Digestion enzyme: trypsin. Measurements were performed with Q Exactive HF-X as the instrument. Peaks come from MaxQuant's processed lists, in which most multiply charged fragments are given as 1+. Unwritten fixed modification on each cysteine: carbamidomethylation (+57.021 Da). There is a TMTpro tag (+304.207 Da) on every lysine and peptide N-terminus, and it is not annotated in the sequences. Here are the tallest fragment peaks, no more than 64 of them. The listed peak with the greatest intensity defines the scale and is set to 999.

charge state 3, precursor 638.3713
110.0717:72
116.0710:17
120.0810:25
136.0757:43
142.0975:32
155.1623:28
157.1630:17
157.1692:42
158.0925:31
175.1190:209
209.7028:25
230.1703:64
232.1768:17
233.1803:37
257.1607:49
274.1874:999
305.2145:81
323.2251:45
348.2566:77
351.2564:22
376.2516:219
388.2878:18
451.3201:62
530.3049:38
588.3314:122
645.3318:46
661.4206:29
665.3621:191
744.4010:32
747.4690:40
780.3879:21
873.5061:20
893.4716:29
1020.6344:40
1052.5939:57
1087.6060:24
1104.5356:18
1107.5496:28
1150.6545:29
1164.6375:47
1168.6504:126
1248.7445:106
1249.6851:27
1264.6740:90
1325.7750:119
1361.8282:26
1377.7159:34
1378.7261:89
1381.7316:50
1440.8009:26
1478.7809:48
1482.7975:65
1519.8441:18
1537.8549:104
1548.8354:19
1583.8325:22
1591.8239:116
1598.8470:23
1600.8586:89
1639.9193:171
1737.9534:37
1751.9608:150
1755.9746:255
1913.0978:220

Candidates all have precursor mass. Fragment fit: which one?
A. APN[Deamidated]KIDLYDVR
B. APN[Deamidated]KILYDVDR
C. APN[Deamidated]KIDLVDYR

(A)
The b and y ion matches total 14 for A, 9 for B and 12 for C.

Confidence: very high, 99%
Peak annotations: 136.08 (Imm-Y) | 158.09 (y1-NH3) | 175.12 (y1) | 257.16 (y2-NH3) | 274.19 (y2) | 305.21 (intact tag) | 348.26 (a1) | 376.25 (b1) | 588.33 (b3) | 661.42 (int. N[Deamidated]KI) | 665.36 (y5) | 780.39 (y6) | 873.51 (int. PN[Deamidated]KID) | 893.47 (y7) | 1020.63 (b4) | 1248.74 (b6) | 1325.78 (y8) | 1361.83 (b7) | 1440.80 (y9) | 1519.84 (y10-H2O) | 1537.85 (y10) | 1639.92 (b9) | 1913.10 (precursor)